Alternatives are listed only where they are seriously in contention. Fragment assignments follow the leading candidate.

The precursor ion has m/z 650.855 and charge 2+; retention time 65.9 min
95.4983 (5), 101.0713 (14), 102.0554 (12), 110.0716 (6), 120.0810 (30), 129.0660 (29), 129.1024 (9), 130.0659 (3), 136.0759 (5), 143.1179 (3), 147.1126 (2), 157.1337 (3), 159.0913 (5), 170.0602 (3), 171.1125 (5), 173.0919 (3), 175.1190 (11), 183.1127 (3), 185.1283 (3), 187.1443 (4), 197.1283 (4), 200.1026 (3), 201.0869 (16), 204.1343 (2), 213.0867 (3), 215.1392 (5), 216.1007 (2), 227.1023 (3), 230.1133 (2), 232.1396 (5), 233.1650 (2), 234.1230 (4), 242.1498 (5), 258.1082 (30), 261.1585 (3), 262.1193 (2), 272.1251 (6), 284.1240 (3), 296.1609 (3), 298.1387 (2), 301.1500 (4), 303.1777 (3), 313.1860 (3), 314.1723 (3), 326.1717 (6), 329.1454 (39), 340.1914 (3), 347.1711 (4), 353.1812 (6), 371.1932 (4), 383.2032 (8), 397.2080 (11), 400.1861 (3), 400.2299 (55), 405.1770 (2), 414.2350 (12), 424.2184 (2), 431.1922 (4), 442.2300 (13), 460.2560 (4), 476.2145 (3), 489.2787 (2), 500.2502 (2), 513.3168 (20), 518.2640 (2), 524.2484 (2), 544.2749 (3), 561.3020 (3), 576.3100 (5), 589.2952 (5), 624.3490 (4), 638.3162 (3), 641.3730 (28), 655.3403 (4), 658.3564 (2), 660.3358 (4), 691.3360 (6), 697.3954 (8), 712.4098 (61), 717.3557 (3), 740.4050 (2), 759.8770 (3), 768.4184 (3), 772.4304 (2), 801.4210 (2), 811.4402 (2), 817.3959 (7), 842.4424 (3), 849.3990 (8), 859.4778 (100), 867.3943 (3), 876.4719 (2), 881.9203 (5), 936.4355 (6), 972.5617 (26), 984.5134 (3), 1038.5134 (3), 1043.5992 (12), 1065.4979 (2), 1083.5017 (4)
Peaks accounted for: 175.12 -> y1, 232.14 -> y2, 303.18 -> y3, 400.23 -> y4, 513.32 -> y5, 641.37 -> y6, 712.41 -> y7, 859.48 -> y8, 972.56 -> y9, 1043.60 -> y10, 129.07 -> b2, 258.11 -> b3, 329.15 -> b4, 442.23 -> b5, 589.30 -> b6, 660.34 -> b7, 383.20 -> y4-NH3, 624.35 -> y6-NH3, 424.22 -> b5-H2O, 101.07 -> a2, 230.11 -> a3, 301.15 -> a4, 414.24 -> a5, 561.30 -> a6, 157.13 -> AL-CO internal, 173.09 -> AE-CO internal, 185.13 -> AL internal, 200.10 -> AQ internal, 201.09 -> AE internal, 233.17 -> LF-CO internal, 242.15 -> QL internal, 261.16 -> LF internal, 272.13 -> AEA internal, 296.16 -> EAL-H2O internal, 313.19 -> AQL internal, 314.17 -> EAL internal, 347.17 -> FAQ internal, 460.26 -> LFAQ internal, 102.06 -> Imm-E, 120.08 -> Imm-F
Candidate sequences:
1. GAEALFAQLPAGR (0.99)
Mods: none
Chemical formula: C58H93N17O17
Theoretical neutral mass: 1299.6935 Da
Share of listed intensity explained: 72%
Cleavages seen: 11 of 12
Protein: Transcriptional regulator, TetR family (Pden_2847, A1B5Y7)
Location: 136-148
Species: Paracoccus denitrificans
Probably co-isolated: IEGAANVLVFSGTDSASGVR, charge 3, m/z 650.67; its peaks: 371.19 -> b4, 489.28 -> y5, 576.31 -> y6, 655.34 -> b7, 691.34 -> y7, 936.44 -> y10, 1083.50 -> y11

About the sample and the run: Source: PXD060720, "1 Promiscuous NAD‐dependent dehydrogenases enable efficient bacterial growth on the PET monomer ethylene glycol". Taxon: Paracoccus denitrificans SD1. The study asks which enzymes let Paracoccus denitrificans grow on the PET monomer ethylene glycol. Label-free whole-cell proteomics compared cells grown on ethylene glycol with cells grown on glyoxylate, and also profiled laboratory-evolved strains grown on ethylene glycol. Conditions of this sample: material: cells. Digest: trypsin. The mass spectrometer used was Orbitrap Exploris 480, with HCD as the fragmentation method.